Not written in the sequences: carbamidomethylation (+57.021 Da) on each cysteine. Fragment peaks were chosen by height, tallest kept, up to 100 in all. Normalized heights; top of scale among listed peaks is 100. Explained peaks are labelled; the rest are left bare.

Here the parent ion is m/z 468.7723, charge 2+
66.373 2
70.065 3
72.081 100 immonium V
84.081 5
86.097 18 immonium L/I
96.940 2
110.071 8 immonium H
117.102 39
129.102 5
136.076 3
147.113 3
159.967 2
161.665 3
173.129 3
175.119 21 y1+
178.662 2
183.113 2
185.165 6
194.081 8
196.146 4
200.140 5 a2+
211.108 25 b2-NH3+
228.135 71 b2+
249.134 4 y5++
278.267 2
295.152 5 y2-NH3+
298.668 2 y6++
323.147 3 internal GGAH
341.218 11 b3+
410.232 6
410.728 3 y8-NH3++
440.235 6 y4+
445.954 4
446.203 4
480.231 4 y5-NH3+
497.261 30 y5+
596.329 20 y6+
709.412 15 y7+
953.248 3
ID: VQLVGGAHR
Conf.: 0.99
Modified residues: none | Formula: C40H69N15O11 | Intensity explained: 76% | Cleavages seen: 5 of 8 | Measured neutral mass: 935.530 Da | Order not shown by the fragments: V1-Q2, G6-H8

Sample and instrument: Proteolysis was carried out with trypsin. Instrument = Q Exactive; fragmentation = HCD.